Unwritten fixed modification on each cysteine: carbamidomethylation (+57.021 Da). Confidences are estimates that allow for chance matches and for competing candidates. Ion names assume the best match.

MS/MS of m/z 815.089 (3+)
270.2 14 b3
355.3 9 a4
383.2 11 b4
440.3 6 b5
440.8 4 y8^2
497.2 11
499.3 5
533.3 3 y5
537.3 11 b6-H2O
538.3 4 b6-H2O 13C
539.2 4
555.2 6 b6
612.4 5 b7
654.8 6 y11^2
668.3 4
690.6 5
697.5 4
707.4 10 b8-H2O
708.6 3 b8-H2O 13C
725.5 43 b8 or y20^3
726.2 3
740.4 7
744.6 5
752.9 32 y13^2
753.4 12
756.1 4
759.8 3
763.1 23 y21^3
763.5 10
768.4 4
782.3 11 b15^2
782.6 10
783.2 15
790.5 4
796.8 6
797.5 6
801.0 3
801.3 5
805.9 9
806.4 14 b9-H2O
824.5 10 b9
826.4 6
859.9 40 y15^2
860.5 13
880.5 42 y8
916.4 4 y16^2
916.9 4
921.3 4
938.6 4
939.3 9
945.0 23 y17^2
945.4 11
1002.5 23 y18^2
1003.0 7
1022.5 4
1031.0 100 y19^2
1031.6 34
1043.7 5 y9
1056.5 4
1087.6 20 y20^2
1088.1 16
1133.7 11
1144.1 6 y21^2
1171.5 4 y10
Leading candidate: GVLIGDGLVDPVHQYPSYPAFAK
Match probability: 0.99
Elemental formula: C115H171N27O32 | Share of listed intensity explained: 65% | Cleavages seen: 14 of 22 | Protein: Carboxypeptidase (AB1Y20_018389, A0AB34JS41) | Position in protein: 199-221 | Protein's organism: Prymnesium parvum | Precursor neutral mass: 2442.245 Da

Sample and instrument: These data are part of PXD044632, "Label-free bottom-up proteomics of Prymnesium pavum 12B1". Species sampled: Prymnesium parvum. Experimental condition: strain: 12B1; material: lyophilized cell pellet; extract: tryptic peptides (urea/SDS lysate). Digestion was done with trypsin. The mass spectrometer used was Orbitrap Fusion, with CID as the fragmentation method. Low-resolution MS/MS; allow 0.5 m/z on fragment masses.